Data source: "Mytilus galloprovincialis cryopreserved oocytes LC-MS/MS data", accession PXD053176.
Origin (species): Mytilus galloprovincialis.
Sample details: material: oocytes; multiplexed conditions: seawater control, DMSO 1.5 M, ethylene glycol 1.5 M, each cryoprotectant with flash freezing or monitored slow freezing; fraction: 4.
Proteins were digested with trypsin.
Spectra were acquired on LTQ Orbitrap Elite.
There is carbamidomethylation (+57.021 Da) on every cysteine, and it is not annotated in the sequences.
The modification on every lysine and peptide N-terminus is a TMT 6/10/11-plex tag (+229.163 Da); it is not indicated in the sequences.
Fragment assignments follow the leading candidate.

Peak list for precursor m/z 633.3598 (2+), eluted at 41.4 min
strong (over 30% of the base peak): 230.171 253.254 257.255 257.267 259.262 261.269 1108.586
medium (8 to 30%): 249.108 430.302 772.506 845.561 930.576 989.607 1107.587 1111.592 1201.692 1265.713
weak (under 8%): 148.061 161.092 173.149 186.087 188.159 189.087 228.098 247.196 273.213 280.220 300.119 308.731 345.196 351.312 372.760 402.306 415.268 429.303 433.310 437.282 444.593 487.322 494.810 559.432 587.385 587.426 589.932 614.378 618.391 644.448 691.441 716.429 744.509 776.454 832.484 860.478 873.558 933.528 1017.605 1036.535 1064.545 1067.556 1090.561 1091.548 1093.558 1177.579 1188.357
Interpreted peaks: y1 +E 148.06; y2 +T 249.11; b1 +K 587.43; b2 +G 644.45; b3 +Q 772.51; b4 +T 873.56; b4++ 437.28; b5 +G 930.58; b6 +S 1017.61; a1 559.43; a3 744.51; a4 845.56; a6 989.61; parent 1265.71; cleaved tag 230.17
Possible peptides:
1) KGQTGSTE	strong
PTMs: only the fixed ones
Elemental formula: C47[13C]8H94N12[15N]2O19
Source protein: Resistance to inhibitors of cholinesterase protein 3 N-terminal domain-containing protein (MGAL_10B053960, A0A8B6ED30)
Protein positions: 339-346
Species: Mytilus galloprovincialis
Order not fixed by the main ion series: none